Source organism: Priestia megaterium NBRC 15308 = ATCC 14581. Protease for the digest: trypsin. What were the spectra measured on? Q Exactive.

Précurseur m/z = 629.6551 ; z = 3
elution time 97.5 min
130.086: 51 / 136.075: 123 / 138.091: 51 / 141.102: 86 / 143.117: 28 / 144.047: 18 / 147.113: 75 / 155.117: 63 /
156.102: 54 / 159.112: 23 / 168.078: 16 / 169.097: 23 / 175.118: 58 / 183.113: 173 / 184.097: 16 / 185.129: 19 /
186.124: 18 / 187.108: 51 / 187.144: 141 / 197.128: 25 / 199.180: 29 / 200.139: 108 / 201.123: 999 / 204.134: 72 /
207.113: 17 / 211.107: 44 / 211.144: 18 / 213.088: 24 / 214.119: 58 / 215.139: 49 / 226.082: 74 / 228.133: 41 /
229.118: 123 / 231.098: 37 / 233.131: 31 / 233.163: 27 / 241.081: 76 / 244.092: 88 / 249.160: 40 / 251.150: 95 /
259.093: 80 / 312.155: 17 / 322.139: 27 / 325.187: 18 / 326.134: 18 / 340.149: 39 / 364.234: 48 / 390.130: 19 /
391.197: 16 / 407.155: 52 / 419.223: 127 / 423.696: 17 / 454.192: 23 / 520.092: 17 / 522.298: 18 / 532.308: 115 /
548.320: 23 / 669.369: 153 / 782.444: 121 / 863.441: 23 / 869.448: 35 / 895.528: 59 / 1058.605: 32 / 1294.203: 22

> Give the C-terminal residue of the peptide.
Lysine (K)

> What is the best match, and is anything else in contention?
{"DIEEVNEYLLHLSQGK": "high, 99%"}

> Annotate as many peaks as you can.
130.086 y1-NH3, 136.075 imm Y, 147.113 y1, 186.124 y2-H2O, 187.108 y2-NH3, 201.123 a2, 204.134 y2, 211.107 b2-H2O, 214.119 int VN, 226.082 int NE-H2O, 229.118 b2, 231.098 int EE-CO, 241.081 int EE-H2O, 244.092 int NE, 251.150 int LH, 259.093 int EE, 340.149 b3-H2O, 364.234 int LLH, 407.155 int NEY, 419.223 y4, 532.308 y5, 669.369 y6, 782.444 y7, 895.528 y8, 1058.605 y9

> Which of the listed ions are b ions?
b2.

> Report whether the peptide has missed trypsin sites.
Zero missed sites.